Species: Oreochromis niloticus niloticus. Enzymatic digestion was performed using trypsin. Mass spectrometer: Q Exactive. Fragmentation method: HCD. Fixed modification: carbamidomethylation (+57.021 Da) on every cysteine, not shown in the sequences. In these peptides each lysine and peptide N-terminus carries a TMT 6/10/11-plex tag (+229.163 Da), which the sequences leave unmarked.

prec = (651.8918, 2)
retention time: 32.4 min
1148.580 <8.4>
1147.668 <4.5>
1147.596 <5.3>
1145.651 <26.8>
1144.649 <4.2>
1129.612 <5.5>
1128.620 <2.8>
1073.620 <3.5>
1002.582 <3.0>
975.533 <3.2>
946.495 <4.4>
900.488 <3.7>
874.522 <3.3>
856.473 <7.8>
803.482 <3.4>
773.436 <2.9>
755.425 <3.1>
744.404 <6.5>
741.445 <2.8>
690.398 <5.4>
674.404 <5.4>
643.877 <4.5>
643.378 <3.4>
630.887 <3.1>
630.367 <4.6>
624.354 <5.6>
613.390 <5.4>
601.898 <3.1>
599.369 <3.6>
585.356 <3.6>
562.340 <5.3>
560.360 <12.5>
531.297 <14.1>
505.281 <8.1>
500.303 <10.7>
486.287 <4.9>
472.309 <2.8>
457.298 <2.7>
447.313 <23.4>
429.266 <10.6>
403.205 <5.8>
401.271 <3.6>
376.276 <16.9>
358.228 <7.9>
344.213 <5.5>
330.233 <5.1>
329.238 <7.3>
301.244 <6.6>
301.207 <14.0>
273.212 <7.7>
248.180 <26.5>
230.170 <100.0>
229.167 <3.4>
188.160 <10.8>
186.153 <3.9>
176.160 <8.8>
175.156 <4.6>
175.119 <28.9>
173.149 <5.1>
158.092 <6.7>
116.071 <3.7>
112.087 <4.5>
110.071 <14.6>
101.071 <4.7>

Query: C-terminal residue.
K = lysine.

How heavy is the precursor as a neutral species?
First m/z − 1.00728, then × 2: 1301.769 Da.

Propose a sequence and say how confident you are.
{"AQAIQDAK": "very high"}

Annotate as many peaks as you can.
101.071 = imm(Q); 230.170 = tag ion; 273.212 = a1; 301.207 = b1; 376.276 = y1; 401.271 = a2; 429.266 = b2; 447.313 = y2; 472.309 = a3; 500.303 = b3; 562.340 = y3; 613.390 = b4; 643.378 = p-NH3(2+); 643.877 = p-NH3(2+)+i; 690.398 = y4; 741.445 = b5; 803.482 = y5; 856.473 = b6; 874.522 = y6; 1002.582 = y7

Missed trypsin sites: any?
The peptide contains none.

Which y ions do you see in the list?
y1, y2, y3, y4, y5, y6 and y7.

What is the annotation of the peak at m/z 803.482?
The identity of the m/z 803.482 peak is y5: the last 5 residues (IQDAK), charge 1+.